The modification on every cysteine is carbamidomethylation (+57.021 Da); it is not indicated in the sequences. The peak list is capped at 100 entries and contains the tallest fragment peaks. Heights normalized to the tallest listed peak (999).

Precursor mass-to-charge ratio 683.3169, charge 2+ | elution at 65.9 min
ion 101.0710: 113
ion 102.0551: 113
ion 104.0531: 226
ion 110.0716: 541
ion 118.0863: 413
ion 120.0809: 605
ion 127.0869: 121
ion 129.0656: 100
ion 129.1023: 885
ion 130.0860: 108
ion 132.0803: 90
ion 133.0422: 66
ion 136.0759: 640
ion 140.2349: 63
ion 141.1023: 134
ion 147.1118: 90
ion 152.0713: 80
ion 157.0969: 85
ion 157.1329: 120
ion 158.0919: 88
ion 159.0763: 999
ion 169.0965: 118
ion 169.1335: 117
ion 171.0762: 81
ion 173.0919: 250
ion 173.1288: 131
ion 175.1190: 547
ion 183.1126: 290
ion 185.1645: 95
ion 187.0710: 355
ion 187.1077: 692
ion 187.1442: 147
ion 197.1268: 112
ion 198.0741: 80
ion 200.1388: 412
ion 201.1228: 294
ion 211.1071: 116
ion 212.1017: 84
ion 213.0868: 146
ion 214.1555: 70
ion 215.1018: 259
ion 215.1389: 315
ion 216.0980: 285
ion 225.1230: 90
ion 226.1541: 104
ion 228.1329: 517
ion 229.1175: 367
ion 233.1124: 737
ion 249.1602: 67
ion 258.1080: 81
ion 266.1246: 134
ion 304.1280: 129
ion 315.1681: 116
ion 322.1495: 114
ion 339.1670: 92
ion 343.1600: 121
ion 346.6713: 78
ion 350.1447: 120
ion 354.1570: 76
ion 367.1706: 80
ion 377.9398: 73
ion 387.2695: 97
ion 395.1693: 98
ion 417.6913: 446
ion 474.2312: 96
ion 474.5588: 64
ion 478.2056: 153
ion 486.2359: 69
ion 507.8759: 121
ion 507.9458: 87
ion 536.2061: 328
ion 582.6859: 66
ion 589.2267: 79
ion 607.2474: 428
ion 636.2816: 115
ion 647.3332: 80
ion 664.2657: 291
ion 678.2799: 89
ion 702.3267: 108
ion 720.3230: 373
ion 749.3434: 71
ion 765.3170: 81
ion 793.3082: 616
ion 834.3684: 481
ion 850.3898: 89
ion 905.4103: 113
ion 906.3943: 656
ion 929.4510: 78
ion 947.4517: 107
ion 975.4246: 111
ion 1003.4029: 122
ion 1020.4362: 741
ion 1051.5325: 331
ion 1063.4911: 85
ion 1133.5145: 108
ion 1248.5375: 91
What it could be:
- DAPDHQELNLDV (0.99)
Chemical formula: C57H88N16O23; Theoretical neutral mass: 1364.6208 Da; Cleavages seen: 8 of 11; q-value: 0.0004; Source protein: Complement C3 (C3, P01024); Position in protein: 1285-1296; Protein's organism: Homo sapiens; Neutral mass: 1364.619 Da
Labelled peaks: 118.0863 is y1, 233.1124 is y2, 187.0710 is b2, 536.2061 is b5, 664.2657 is b6, 793.3082 is b7, 906.3943 is b8, 1020.4362 is b9, 1133.5145 is b10, 1248.5375 is b11, 215.1018 is y2-H2O, 1003.4029 is b9-NH3, 159.0763 is a2, 765.3170 is a7, 343.1600 is int NLD, 350.1447 is int PDH, 395.1693 is int HQE, 478.2056 is int PDHQ, 607.2474 is int PDHQE, 101.0710 is imm. Q, 102.0551 is imm. E, 110.0716 is imm. H

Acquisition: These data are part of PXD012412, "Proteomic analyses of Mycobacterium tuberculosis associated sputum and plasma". Organisms in this study: Mycobacterium tuberculosis and Homo sapiens. Recorded for this sample: extract: FASP tryptic digest. Digest: trypsin. The peptide ions were fragmented by HCD; the mass spectrometer was Q Exactive.